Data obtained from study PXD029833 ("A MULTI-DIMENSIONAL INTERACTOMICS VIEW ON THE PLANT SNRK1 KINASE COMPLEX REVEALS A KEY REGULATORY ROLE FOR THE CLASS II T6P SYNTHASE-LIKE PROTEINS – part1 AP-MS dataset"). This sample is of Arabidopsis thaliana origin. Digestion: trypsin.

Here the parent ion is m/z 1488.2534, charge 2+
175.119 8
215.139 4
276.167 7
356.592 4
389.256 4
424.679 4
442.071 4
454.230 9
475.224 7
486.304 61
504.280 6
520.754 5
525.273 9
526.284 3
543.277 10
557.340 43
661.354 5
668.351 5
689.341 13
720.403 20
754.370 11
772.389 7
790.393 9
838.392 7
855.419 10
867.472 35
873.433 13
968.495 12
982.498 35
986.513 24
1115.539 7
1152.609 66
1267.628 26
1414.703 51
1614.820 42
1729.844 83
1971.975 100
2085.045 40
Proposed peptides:
* TLSSTAQTTIEIDSLFDGIDFYAPITR (99%)
PTMs: none | Molecular formula: C133H207N31O46 | Matched intensity: 87% | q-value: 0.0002 | Species: Arabidopsis thaliana | Order not shown by the fragments: T1-L2, S3-Q7, E11-I12, S14-L15, G18-I19
Peak annotations: y17+ (1971.975) | y15+ (1729.844) | y10+ (1152.609) | y4+ (486.304) | y12+ (1414.703) | y5+ (557.340) | y14+ (1614.820) | y18+ (2085.045) | y7+ (867.472) | y8+ (982.498) | y11+ (1267.628) | b10-H2O+ (986.513) | y6+ (720.403) | b7+ (689.341) | b9-H2O+ (873.433) | b6-H2O+ (543.277) | b8+ (790.393) | y1+ (175.119) | b8-H2O+ (772.389) | y2+ (276.167) | a7+ (661.354) | b2+ (215.139) | y3+ (389.256)